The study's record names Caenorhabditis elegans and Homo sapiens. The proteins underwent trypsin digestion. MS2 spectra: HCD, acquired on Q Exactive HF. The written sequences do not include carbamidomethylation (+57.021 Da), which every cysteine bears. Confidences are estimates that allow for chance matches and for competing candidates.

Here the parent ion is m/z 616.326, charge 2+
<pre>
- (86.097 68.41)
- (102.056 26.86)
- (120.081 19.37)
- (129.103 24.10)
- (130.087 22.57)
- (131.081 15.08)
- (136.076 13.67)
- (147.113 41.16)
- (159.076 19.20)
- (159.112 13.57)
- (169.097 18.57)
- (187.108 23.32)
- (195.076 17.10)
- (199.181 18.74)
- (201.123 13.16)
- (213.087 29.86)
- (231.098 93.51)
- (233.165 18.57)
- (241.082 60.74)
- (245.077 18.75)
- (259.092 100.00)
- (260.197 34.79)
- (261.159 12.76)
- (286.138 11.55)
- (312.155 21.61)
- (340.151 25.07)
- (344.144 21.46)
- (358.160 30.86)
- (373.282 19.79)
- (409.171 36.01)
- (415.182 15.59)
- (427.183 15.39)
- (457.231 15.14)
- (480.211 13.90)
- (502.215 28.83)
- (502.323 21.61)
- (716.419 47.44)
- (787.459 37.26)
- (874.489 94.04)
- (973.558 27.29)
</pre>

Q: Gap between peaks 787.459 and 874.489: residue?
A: The step is 87.030; serine (S) has residue mass 87.032 and matches it.

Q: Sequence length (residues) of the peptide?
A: Residues: 11.

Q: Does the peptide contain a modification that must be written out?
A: No, nothing to report.

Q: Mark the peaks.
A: 147.11: y1+ +K, 260.20: y2+ +I, 373.28: y3+ +I, 502.32: y4+ +E, 716.42: y6+ +VD, 787.46: y7+ +A, 874.49: y8+ +S, 973.56: y9+ +V, 259.09: b2+ +EE, 358.16: b3+ +V, 129.10: y1-H2O+, 130.09: y1-NH3+, 241.08: b2-H2O+, 340.15: b3-H2O+, 427.18: b4-H2O+, 102.06: a1+, 231.10: a2+, 131.08: int. SA-CO, 159.08: int. SA, 159.11: int. VS-CO, 169.10: int. VS-H2O, 187.11: int. VS, 245.08: int. DE, 286.14: int. AVD, 344.14: int. VDE, 415.18: int. AVDE, 457.23: int. VDEI, 86.10: imm. L/I

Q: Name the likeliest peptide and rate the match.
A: EEVSAVDEIIK (99%)